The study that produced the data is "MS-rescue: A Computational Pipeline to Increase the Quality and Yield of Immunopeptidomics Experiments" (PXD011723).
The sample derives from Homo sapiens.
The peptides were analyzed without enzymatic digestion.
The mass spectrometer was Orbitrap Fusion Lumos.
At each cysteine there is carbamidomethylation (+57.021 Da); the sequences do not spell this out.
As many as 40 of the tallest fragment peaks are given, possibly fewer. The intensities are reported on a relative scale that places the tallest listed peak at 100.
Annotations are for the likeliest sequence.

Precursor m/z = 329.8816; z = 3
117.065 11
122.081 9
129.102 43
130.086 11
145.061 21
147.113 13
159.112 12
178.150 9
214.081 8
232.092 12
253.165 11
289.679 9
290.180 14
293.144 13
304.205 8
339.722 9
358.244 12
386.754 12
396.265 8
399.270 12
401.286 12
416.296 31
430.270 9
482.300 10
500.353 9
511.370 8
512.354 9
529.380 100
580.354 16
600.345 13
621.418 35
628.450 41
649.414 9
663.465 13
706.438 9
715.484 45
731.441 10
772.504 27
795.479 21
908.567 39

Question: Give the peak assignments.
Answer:
y1+: 147.113
y3+: 416.296
y4+: 529.380
y5+: 628.450
y6+: 715.484
y6++: 358.244
y7+: 772.504
y7++: 386.754
y8++: 430.270
y1-H2O+: 129.102
y1-NH3+: 130.086
y3-NH3+: 399.270
y4-H2O+: 511.370
y4-NH3+: 512.354
internal-SG-CO: 117.065
internal-SG: 145.061
internal-SGS-H2O: 214.081
internal-SGS: 232.092

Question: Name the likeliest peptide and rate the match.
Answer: KSGSVIRLK
Confidence in the match: 99%

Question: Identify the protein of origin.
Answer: Rho GTPase-activating protein 11A (ARHGAP11A, Q6P4F7), residues 88 to 96 (other genes whose proteins hold it: 1).

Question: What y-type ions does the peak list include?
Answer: y1, y3, y4, y5, y6, y7 and y8.